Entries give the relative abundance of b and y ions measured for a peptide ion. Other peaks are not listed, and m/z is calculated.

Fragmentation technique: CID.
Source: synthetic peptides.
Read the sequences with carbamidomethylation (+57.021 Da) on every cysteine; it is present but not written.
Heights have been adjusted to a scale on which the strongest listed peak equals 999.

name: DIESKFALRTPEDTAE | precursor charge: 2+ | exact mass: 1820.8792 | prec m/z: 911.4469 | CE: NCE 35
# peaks
320.145 (10) [y3];
358.161 (49) [b3];
435.172 (8) [y4];
445.193 (56) [b4];
452.742 (4) [b8 2+];
516.254 (7) [y9 2+];
564.215 (17) [y5];
573.288 (68) [b5];
581.317 (15) [b10 2+];
625.307 (11) [y11 2+];
629.843 (9) [b11 2+];
661.268 (272) [y6];
689.354 (61) [y12 2+];
694.364 (127) [b12 2+];
720.356 (139) [b6];
732.870 (287) [y13 2+];
751.878 (999) [b13 2+];
762.315 (252) [y7];
791.393 (86) [b7];
797.391 (120) [y14 2+];
802.402 (91) [b14 2+];
837.920 (406) [b15 2+];
853.933 (425) [y15 2+];
904.477 (12) [b8];
918.416 (205) [y8];
1031.500 (304) [y9];
1060.579 (374) [b9];
1102.537 (411) [y10];
1161.626 (339) [b10];
1249.606 (579) [y11];
1258.679 (11) [b11];
1377.701 (46) [y12];
1387.722 (42) [b12];
1464.733 (51) [y13];
1502.749 (44) [b13];
1593.776 (13) [y14];
1603.796 (3) [b14];
1674.833 (1) [b15]
END

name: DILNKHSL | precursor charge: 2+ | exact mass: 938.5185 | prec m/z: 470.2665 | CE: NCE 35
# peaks
219.134 (273) [y2];
229.118 (445) [b2];
299.669 (25) [y5 2+];
342.202 (102) [b3];
356.193 (939) [y3];
356.211 (939) [y6 2+];
361.203 (143) [b6 2+];
404.719 (999) [b7 2+];
412.753 (488) [y7 2+];
456.245 (48) [b4];
484.288 (96) [y4];
584.340 (58) [b5];
598.331 (469) [y5];
711.415 (790) [y6];
721.399 (54) [b6];
808.431 (23) [b7]
END

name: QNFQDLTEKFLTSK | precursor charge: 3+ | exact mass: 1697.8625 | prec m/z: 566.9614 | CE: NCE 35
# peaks
224.642 (6) [y4 2+];
234.145 (44) [y2];
243.109 (44) [b2];
298.176 (22) [y5 2+];
335.193 (99) [y3];
362.224 (117) [y6 2+];
390.177 (62) [b3];
426.745 (99) [y7 2+];
448.277 (99) [y4];
477.269 (553) [y8 2+];
518.236 (39) [b4];
533.811 (999) [y9 2+];
552.770 (82) [b9 2+];
591.324 (870) [y10 2+];
595.345 (268) [y5];
626.304 (16) [b10 2+];
633.263 (74) [b5];
655.354 (759) [y11 2+];
682.846 (24) [b11 2+];
723.440 (87) [y6];
728.888 (692) [y12 2+];
733.370 (44) [b12 2+];
746.347 (10) [b6];
776.886 (110) [b13 2+];
785.909 (82) [y13 2+];
847.394 (9) [b7];
852.483 (71) [y7];
953.530 (45) [y8];
976.437 (10) [b8];
1066.614 (5) [y9];
1104.532 (2) [b9];
1181.641 (1) [y10];
1309.700 (1) [y11]
END

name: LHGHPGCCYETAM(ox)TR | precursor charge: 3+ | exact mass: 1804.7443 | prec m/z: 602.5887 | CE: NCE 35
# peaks
175.119 (119) [y1];
212.105 (31) [y3 2+];
223.119 (19) [b4 2+];
251.150 (131) [b2];
271.645 (10) [b5 2+];
276.167 (51) [y2];
298.147 (17) [y5 2+];
300.156 (27) [b6 2+];
308.172 (18) [b3];
380.171 (38) [b7 2+];
423.202 (49) [y3];
444.200 (31) [y7 2+];
445.231 (229) [b4];
460.187 (97) [b8 2+];
494.239 (111) [y4];
524.215 (98) [y8 2+];
541.718 (192) [b9 2+];
595.287 (313) [y5];
632.741 (10) [y10 2+];
656.763 (98) [b11 2+];
681.268 (999) [y11 2+];
692.282 (41) [b12 2+];
724.329 (238) [y6];
749.797 (28) [y12 2+];
759.336 (30) [b7];
765.800 (17) [b13 2+];
778.308 (540) [y13 2+];
816.324 (15) [b14 2+];
846.837 (36) [y14 2+];
887.393 (836) [y7];
919.366 (51) [b8];
1047.423 (25) [y8];
1082.429 (6) [b9];
1207.454 (4) [y9];
1211.472 (5) [b10];
1312.520 (1) [b11];
1361.528 (13) [y11]
END

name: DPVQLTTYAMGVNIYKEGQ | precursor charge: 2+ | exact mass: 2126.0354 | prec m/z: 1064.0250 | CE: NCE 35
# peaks
312.155 (20) [b3];
333.140 (37) [y3];
440.214 (89) [b4];
461.235 (391) [y4];
504.261 (9) [y9 2+];
553.298 (193) [b5];
605.300 (15) [y11 2+];
624.299 (600) [y5];
654.346 (131) [b6];
737.356 (338) [y13 2+];
737.383 (338) [y6];
755.393 (97) [b7];
844.422 (19) [y15 2+];
851.426 (966) [y7];
897.958 (26) [b16 2+];
908.451 (174) [y16 2+];
918.457 (390) [b8];
950.494 (172) [y8];
957.985 (63) [y17 2+];
989.494 (565) [b9];
990.990 (546) [b18 2+];
1006.512 (217) [y18 2+];
1007.516 (999) [y9];
1120.534 (439) [b10];
1138.556 (595) [y10];
1177.556 (180) [b11];
1209.593 (683) [y11];
1276.624 (570) [b12];
1372.657 (388) [y12];
1390.667 (102) [b13];
1473.704 (266) [y13];
1503.751 (498) [b14];
1574.752 (303) [y14];
1666.815 (286) [b15];
1687.836 (124) [y15];
1794.909 (113) [b16];
1815.895 (50) [y16];
1914.963 (5) [y17];
1923.952 (58) [b17];
1980.974 (70) [b18]
END

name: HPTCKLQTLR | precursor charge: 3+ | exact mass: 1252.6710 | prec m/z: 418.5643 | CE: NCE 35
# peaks
168.587 (1) [b3 2+];
175.119 (17) [y1];
195.129 (3) [y3 2+];
235.119 (139) [b2];
259.158 (2) [y4 2+];
288.203 (13) [y2];
312.650 (4) [b5 2+];
315.700 (32) [y5 2+];
336.167 (4) [b3];
369.192 (45) [b6 2+];
379.748 (10) [y6 2+];
389.251 (65) [y3];
459.763 (42) [y7 2+];
483.745 (7) [b8 2+];
496.197 (9) [b4];
510.287 (188) [y8 2+];
517.309 (104) [y4];
558.813 (999) [y9 2+];
624.292 (18) [b5];
630.393 (42) [y5];
737.376 (1) [b6];
758.488 (11) [y6];
865.435 (1) [b7];
918.519 (7) [y7];
1019.567 (1) [y8]
END